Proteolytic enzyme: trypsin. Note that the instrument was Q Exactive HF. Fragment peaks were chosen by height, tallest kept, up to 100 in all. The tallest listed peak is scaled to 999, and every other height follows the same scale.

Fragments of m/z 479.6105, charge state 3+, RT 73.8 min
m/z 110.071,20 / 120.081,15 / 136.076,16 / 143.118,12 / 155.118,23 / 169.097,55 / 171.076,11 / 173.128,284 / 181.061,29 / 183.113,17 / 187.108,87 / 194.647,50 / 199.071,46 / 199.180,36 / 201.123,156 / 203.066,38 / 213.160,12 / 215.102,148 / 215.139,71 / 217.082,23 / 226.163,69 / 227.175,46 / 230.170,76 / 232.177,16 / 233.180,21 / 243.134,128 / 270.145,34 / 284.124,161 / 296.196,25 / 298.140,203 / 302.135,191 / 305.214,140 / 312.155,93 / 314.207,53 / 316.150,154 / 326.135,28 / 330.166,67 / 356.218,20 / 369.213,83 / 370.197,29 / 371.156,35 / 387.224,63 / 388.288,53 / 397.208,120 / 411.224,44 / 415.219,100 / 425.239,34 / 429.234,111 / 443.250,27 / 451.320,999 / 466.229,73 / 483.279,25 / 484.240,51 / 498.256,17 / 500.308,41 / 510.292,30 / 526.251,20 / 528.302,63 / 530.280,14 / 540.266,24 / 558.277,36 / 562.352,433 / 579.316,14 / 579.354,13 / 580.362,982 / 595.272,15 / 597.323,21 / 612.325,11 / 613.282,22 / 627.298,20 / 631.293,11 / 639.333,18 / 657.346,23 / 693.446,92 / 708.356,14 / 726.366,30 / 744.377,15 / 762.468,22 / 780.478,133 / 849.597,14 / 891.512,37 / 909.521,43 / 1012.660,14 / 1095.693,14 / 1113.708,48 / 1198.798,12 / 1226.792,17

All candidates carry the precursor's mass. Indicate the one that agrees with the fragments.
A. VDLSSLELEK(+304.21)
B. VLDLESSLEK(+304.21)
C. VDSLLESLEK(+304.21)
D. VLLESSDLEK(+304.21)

VDSLLESLEK(+304.21), candidate C.

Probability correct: 99%
Labelled peaks: 173.128 -> internal-SL-CO, 183.113 -> internal-SL-H2O, 187.108 -> a(2), 199.071 -> internal-ES-H2O, 199.180 -> internal-LL-CO, 201.123 -> internal-SL, 203.066 -> internal-DS, 215.102 -> b(2), 215.139 -> internal-LE-CO, 217.082 -> internal-ES, 226.163 -> y(1)²⁺, 227.175 -> internal-LL, 243.134 -> internal-LE, 284.124 -> b(3)-H2O, 296.196 -> internal-SLL-H2O, 298.140 -> internal-DSL-H2O, 302.135 -> b(3), 305.214 -> intact tag, 312.155 -> internal-LES-H2O, 314.207 -> internal-SLL, 316.150 -> internal-DSL, 330.166 -> internal-LES, 356.218 -> internal-LLE, 387.224 -> a(4), 397.208 -> b(4)-H2O, 415.219 -> b(4), 429.234 -> internal-DSLL, 443.250 -> internal-SLLE, 451.320 -> y(1), 500.308 -> a(5), 510.292 -> b(5)-H2O, 528.302 -> b(5), 562.352 -> y(2)-H2O, 580.362 -> y(2), 639.333 -> b(6)-H2O, 657.346 -> b(6), 693.446 -> y(3), 726.366 -> b(7)-H2O, 744.377 -> b(7), 762.468 -> y(4)-H2O, 780.478 -> y(4), 891.512 -> y(5)-H2O, 909.521 -> y(5)